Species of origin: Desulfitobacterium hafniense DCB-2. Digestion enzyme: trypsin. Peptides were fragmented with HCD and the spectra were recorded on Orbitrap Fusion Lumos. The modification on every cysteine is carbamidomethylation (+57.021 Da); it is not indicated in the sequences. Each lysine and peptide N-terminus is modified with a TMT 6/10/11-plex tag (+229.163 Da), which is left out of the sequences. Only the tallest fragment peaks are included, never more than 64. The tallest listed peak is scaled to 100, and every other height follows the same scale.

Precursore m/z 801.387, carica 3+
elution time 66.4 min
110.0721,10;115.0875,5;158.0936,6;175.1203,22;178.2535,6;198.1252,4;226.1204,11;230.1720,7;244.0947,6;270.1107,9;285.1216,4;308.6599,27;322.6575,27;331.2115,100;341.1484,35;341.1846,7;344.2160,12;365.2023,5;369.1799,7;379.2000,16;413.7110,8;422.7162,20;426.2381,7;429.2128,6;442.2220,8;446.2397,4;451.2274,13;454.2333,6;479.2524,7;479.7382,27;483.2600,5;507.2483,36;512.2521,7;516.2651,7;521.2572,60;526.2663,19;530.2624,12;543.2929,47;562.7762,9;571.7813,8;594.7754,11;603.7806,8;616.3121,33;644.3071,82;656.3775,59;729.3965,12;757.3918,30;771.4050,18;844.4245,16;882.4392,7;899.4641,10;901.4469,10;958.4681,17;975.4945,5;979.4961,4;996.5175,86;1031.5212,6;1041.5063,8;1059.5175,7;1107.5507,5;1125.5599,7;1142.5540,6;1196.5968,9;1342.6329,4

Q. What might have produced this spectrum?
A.
* NM[+31.9898]HLSGGTM[+15.9949]AEPQDIPDGVR (prob. 0.90)

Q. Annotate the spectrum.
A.
* 110.0721 = imm H
* 158.0936 = y1-NH3
* 175.1203 = y1
* 198.1252 = internal PQ-CO
* 226.1204 = internal PQ
* 230.1720 = cleaved tag
* 244.0947 = internal QD
* 270.1107 = internal PDG
* 322.6575 = b3^2
* 331.2115 = y3
* 341.1484 = internal PQD
* 344.2160 = b1
* 369.1799 = internal PDGV
* 379.2000 = b4^2
* 413.7110 = b5-H2O^2
* 422.7162 = b5^2
* 429.2128 = y4-NH3
* 442.2220 = b6-H2O^2
* 446.2397 = y4
* 451.2274 = b6^2
* 454.2333 = internal PQDI
* 479.2524 = a2
* 479.7382 = b7^2
* 507.2483 = b2
* 521.2572 = b8-H2O^2
* 526.2663 = y5-NH3
* 530.2624 = b8^2
* 543.2929 = y5
* 594.7754 = b9-H2O^2
* 603.7806 = b9^2
* 616.3121 = a3
* 644.3071 = b3
* 656.3775 = y6
* 729.3965 = a4
* 757.3918 = b4
* 771.4050 = y7
* 844.4245 = b5
* 882.4392 = y8-NH3
* 899.4641 = y8
* 901.4469 = b6
* 958.4681 = b7
* 979.4961 = y9-NH3
* 996.5175 = y9
* 1031.5212 = a8
* 1041.5063 = b8-H2O
* 1059.5175 = b8
* 1107.5507 = y10-H2O
* 1125.5599 = y10
* 1142.5540 = b9-CH4SO
* 1196.5968 = y11
* 1342.6329 = b11-CH4SO

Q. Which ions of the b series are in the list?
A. b1, b2, b3, b4, b5, b6, b7, b8 and b9.